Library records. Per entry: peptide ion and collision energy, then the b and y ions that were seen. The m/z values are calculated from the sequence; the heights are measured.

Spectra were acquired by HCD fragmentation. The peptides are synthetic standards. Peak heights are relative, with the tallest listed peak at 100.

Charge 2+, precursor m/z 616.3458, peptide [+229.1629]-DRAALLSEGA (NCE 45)
147.076, 40 y2; 345.197, 100 b1; 378.732, 39 b5²⁺; 435.274, 27 b6²⁺; 478.790, 17 b7²⁺; 501.298, 14 b2; 543.311, 6 b8²⁺; 572.335, 6 b3
643.372, 19 b4; 756.457, 28 b5; 869.541, 7 b6; 887.495, 7 y9

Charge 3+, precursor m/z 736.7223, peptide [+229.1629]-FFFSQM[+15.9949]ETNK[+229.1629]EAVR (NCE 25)
175.119, 50 y1; 345.224, 50 y3; 523.811, 50 y7²⁺; 916.464, 50 y13²⁺; 932.471, 50 b11²⁺; 1017.524, 100 b13²⁺

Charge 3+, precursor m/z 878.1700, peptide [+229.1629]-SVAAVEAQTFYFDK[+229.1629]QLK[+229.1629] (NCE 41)
317.202, 61 b1; 376.276, 40 y1; 416.271, 47 b2; 487.308, 79 b3; 487.842, 6 y4²⁺; 489.360, 14 y2; 558.345, 100 b4; 617.418, 9 y3
657.413, 43 b5; 786.456, 42 b6; 857.493, 15 b7; 974.676, 5 y4; 985.552, 5 b8; 1086.599, 3 b9; 1089.703, 2 y5; 1236.772, 2 y6

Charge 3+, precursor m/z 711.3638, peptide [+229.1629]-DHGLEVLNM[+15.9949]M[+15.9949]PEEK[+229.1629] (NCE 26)
326.684, 1 b4²⁺; 345.197, 1 b1; 366.210, 23 y4²⁺; 376.276, 10 y1; 391.206, 22 b5²⁺; 439.728, 9 y5²⁺; 440.740, 26 b6²⁺; 482.256, 3 b2
497.282, 9 b7²⁺; 505.318, 9 y2; 513.246, 10 y6²⁺; 539.278, 2 b3; 554.303, 27 b8²⁺; 570.267, 10 y7²⁺; 626.809, 5 y8²⁺; 627.821, 57 b9²⁺
634.361, 7 y3; 652.362, 4 b4; 676.344, 1 y9²⁺; 701.339, 30 b10²⁺; 731.414, 100 y4; 781.404, 11 b5; 878.449, 11 y5; 878.908, 1 b13²⁺
880.473, 19 b6; 993.557, 18 b7; 1025.484, 4 y6; 1107.600, 11 b8; 1139.527, 5 y7; 1252.611, 1 y8; 1254.635, 3 b9; 1401.670, 3 b10

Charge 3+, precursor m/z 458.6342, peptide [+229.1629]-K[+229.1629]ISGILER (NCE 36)
175.119, 100 y1; 294.218, 20 b1²⁺; 304.162, 3 y2; 350.760, 8 b2²⁺; 394.276, 10 b3²⁺; 417.246, 5 y3; 422.786, 45 b4²⁺; 479.328, 72 b5²⁺
530.330, 5 y4; 535.871, 43 b6²⁺; 587.351, 8 y5; 600.392, 35 b7²⁺; 674.383, 20 y6; 787.467, 16 y7; 844.566, 4 b4; 957.650, 5 b5

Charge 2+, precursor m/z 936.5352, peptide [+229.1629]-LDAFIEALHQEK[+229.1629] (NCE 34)
343.254, 31 b1; 376.276, 56 y1; 458.281, 100 b2; 505.318, 38 y2; 529.318, 44 b3; 633.377, 62 y3; 672.380, 6 y9²⁺; 676.387, 50 b4
748.901, 6 b11²⁺; 770.436, 88 y4; 789.471, 44 b5; 883.520, 31 y5; 918.513, 50 b6; 954.557, 38 y6; 989.551, 56 b7; 1083.600, 31 y7
1102.635, 44 b8; 1196.684, 19 y8; 1239.693, 12 b9; 1343.752, 12 y9; 1367.752, 12 b10; 1414.789, 25 y10; 1496.795, 6 b11; 1529.816, 12 y11

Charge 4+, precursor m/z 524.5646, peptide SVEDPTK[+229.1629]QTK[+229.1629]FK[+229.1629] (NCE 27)
187.108, 17 b2; 316.150, 3 b3; 376.276, 1 y1; 431.177, 3 b4; 440.805, 4 y3²⁺; 489.660, 3 y6³⁺; 491.328, 6 y4²⁺; 493.771, 4 b7²⁺
523.344, 5 y2; 524.971, 47 b10³⁺; 555.358, 24 y5²⁺; 555.694, 54 y8³⁺; 557.801, 1 b8²⁺; 594.036, 30 y9³⁺; 637.050, 100 y10³⁺

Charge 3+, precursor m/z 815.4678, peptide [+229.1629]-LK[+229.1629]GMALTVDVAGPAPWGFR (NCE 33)
175.119, 3 y1; 331.674, 5 y5²⁺; 343.254, 2 b1; 350.760, 1 b2²⁺; 367.193, 1 y6²⁺; 379.209, 2 y3; 379.270, 2 b3²⁺; 415.719, 2 y7²⁺
444.230, 2 y8²⁺; 444.791, 9 b4²⁺; 480.309, 17 b5²⁺; 536.851, 22 b6²⁺; 587.375, 40 b7²⁺; 636.909, 17 b8²⁺; 662.341, 10 y5; 694.423, 100 b9²⁺
733.378, 2 y6; 743.957, 31 b10²⁺; 779.476, 25 b11²⁺; 807.986, 17 b12²⁺; 830.431, 15 y7; 887.452, 33 y8; 892.031, 4 b14²⁺; 958.489, 26 y9
1057.558, 11 y10; 1072.695, 2 b6; 1172.585, 10 y11; 1271.653, 4 y12; 1372.701, 3 y13; 1387.838, 1 b9

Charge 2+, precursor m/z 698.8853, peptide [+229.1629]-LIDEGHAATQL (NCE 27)
260.160, 15 y2; 343.254, 4 b1; 361.208, 16 y3; 432.245, 6 y4; 447.748, 39 b6²⁺; 456.338, 4 b2; 483.266, 66 b7²⁺; 503.282, 8 y5
518.785, 87 b8²⁺; 569.309, 71 b9²⁺; 571.365, 19 b3; 633.338, 100 b10²⁺; 640.341, 3 y6; 697.363, 5 y7; 700.408, 9 b4; 757.429, 10 b5
826.405, 6 y8; 894.488, 23 b6; 941.432, 1 y9; 965.525, 17 b7; 1036.562, 21 b8; 1054.516, 1 y10; 1137.610, 7 b9

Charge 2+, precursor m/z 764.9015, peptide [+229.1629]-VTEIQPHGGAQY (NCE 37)
310.140, 2 y2; 329.239, 14 b1; 430.286, 8 b2; 517.795, 13 b7²⁺; 546.306, 16 b8²⁺; 559.329, 90 b3; 574.817, 28 b9²⁺; 610.335, 13 b10²⁺
632.279, 8 y6; 672.413, 66 b4; 674.365, 3 b11²⁺; 729.331, 12 y7; 800.472, 100 b5; 897.524, 2 b6; 1034.583, 2 b7